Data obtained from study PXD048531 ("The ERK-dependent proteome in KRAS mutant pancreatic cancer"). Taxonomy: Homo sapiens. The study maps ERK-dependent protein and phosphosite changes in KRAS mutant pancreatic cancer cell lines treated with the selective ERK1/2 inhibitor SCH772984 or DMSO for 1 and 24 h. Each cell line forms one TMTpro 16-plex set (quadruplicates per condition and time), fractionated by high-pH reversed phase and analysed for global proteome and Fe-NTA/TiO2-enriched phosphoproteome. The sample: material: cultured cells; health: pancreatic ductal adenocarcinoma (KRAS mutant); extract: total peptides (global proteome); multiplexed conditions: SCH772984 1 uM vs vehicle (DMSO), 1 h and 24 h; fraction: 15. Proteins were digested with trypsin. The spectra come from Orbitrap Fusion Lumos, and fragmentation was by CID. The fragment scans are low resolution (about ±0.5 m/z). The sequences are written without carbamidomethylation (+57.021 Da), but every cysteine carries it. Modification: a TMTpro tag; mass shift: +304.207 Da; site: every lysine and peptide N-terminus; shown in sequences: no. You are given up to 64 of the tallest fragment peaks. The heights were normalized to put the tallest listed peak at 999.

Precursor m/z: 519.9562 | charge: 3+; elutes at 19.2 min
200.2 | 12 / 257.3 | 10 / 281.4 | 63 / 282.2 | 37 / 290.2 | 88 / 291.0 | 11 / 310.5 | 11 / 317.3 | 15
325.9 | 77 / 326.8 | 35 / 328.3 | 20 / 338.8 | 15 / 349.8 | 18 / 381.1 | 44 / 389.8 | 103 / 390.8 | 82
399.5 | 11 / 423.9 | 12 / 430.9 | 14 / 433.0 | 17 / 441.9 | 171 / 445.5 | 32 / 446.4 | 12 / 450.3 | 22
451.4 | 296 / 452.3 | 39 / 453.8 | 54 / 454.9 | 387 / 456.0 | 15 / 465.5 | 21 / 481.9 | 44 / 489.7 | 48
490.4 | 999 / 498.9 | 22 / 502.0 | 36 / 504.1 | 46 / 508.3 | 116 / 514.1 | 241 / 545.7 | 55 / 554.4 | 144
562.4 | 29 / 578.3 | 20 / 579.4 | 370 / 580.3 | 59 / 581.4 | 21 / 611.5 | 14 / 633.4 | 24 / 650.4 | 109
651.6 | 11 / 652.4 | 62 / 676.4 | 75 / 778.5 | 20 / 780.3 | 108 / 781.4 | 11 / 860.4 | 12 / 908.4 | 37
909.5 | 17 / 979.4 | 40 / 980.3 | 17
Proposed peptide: M[+15.9949]EAQQAQK
Conf.: near certain, 99%
Lower-ranked matches: n/a
PTMs: oxidation on M1; Elemental formula: C53[13C]14H114N14[15N]4O21S; Explained intensity: 71%; Backbone bonds with an ion: 7 of 7; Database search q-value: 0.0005; Protein match: A-kinase anchor protein 12 (AKAP12, Q02952); Protein positions: 860-867; Species: Homo sapiens
Peak assignments:
451.4: y1
579.4: y2
290.2: y2++
650.4: y3
325.9: y3++
778.5: y4
389.8: y4++
453.8: y5++
452.3: b1
581.4: b2
652.4: b3
780.3: b4
908.4: b5
454.9: b5++
979.4: b6
490.4: b6++
562.4: y2-NH3
633.4: y3-NH3
514.1: parent-H2O+++
580.3: y2 isotope
651.6: y3 isotope
781.4: b4 isotope
909.5: b5 isotope
980.3: b6 isotope